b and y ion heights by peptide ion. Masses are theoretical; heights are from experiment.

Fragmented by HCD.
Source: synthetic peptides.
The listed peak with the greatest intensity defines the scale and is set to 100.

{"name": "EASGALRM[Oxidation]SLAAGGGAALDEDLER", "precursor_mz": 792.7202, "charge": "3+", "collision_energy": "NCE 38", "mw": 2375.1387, "peak_mz": [175.119, 201.087, 304.162, 417.246, 460.219, 516.761, 532.273, 552.279, 616.309, 661.315, 685.363, 776.342, 889.426, 919.430, 960.463, 1031.500, 1032.514, 1088.522, 1088.537, 1103.551, 1145.543, 1174.589, 1202.565, 1273.602, 1344.639, 1345.653], "relInt": [81, 28, 15, 91, 6, 7, 32, 5, 24, 86, 6, 100, 83, 15, 86, 22, 21, 27, 27, 17, 26, 6, 53, 24, 15, 12], "assignment": ["y1", "b2", "y2", "y3", "b9++", "b10++", "y4", "b11++", "b13++", "y5", "b7", "y6", "y7", "b9", "y8", "y9", "b10", "y10", "y22++", "b11", "y11", "b12", "y12", "y13", "y14", "b15"]}

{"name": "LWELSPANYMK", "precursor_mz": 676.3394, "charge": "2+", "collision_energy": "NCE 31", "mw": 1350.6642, "peak_mz": [147.113, 300.171, 429.213, 441.217, 542.297, 555.260, 626.297, 723.349, 810.381, 923.466, 1052.508], "relInt": [16, 73, 37, 4, 6, 5, 5, 86, 93, 61, 100], "assignment": ["y1", "b2", "b3", "y3", "b4", "y4", "y5", "y6", "y7", "y8", "y9"]}

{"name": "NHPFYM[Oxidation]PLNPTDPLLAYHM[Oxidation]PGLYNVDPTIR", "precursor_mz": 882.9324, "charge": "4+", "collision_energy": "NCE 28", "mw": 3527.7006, "peak_mz": [175.119, 252.109, 403.668, 452.195, 486.303, 489.256, 496.230, 508.737, 565.758, 601.330, 622.835, 659.294, 696.353, 700.399, 764.882, 800.407, 806.329, 814.442, 827.390, 846.414, 881.933, 938.475, 977.505, 1016.466, 1043.543, 1101.057, 1130.509, 1151.580, 1200.107, 1244.663, 1257.128, 1391.699], "relInt": [7, 19, 59, 14, 63, 2, 5, 10, 10, 12, 4, 26, 10, 3, 4, 19, 100, 34, 26, 6, 6, 9, 9, 14, 35, 7, 21, 6, 32, 17, 21, 5], "assignment": ["y1", "b2", "b6++", "b7++", "y4", "y8++", "b4", "b8++", "b9++", "y5", "y11++", "b5", "y12++", "y6", "y13++", "y21+++", "b6", "y7", "b14++", "y14++", "y15++", "y16++", "y8", "b8", "y18++", "y19++", "b9", "y20++", "y21++", "y11", "y22++", "y12"]}

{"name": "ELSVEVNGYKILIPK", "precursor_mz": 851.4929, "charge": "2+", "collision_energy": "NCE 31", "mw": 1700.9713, "peak_mz": [147.113, 243.134, 244.166, 330.166, 357.250, 429.234, 470.334, 523.324, 558.277, 560.288, 572.858, 583.418, 616.830, 637.379, 657.345, 673.372, 686.914, 711.513, 730.430, 786.972, 828.410, 874.576, 931.598, 991.473, 1045.641, 1119.568, 1144.709, 1232.652, 1273.751, 1345.736, 1372.820, 1458.820, 1459.852], "relInt": [8, 9, 100, 8, 7, 3, 3, 1, 7, 1, 2, 2, 1, 3, 2, 1, 3, 2, 8, 1, 1, 1, 5, 2, 12, 2, 8, 6, 9, 7, 1, 11, 12], "assignment": ["y1", "b2", "y2", "b3", "y3", "b4", "y4", "y9++", "b5", "b10++", "y10++", "y5", "b11++", "y11++", "b6", "b12++", "y12++", "y6", "y13++", "y14++", "b8", "y7", "y8", "b9", "y9", "b10", "y10", "b11", "y11", "b12", "y12", "b13", "y13"]}

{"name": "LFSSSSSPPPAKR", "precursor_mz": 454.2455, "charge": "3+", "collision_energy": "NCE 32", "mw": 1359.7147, "peak_mz": [175.119, 236.156, 261.160, 284.682, 303.214, 333.208, 348.192, 374.251, 376.724, 420.240, 463.756, 471.304, 507.272, 550.788, 568.357, 624.323, 665.409, 752.441, 839.473, 926.505, 1013.537, 1100.569], "relInt": [9, 2, 15, 16, 1, 48, 2, 2, 9, 4, 10, 31, 6, 18, 49, 6, 100, 23, 16, 10, 3, 1], "assignment": ["y1", "y4++", "b2", "y5++", "y2", "y6++", "b3", "y3", "y7++", "y8++", "y9++", "y4", "y10++", "y11++", "y5", "y12++", "y6", "y7", "y8", "y9", "y10", "y11"]}